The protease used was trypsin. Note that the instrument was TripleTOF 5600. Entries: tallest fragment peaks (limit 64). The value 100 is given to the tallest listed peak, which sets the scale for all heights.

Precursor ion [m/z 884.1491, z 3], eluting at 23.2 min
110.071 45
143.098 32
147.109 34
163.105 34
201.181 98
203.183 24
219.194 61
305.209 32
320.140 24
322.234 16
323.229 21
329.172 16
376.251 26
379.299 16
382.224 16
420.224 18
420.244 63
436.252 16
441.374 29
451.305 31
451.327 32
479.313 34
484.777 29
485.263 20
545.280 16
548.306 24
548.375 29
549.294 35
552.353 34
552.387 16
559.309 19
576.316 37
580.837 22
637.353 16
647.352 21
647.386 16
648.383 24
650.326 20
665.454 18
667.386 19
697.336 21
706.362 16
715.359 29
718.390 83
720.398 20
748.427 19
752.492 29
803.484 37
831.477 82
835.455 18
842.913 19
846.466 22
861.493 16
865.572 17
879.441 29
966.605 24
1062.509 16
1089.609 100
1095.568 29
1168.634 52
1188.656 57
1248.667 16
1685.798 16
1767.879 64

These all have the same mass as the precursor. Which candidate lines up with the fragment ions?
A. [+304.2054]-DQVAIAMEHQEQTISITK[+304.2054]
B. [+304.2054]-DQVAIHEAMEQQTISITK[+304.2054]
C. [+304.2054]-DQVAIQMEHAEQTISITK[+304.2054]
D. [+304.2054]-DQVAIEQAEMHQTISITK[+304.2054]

Final answer: B, [+304.2054]-DQVAIHEAMEQQTISITK[+304.2054]. How many b and y ions match? 11 for A, 14 for B, 11 for C and 10 for D.

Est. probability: 99%
Fragment matches:
- 110.071: Imm-H
- 420.244: b1
- 451.327: y1
- 484.777: b6(2+)
- 548.306: b2
- 549.294: b7(2+)
- 650.326: b9(2+)
- 665.454: y3
- 667.386: y9-H2O(2+)
- 718.390: b4
- 752.492: y4
- 831.477: b5
- 842.913: b12(2+)
- 865.572: y5
- 966.605: y6
- 1168.634: b8
- 1767.879: b13-H2O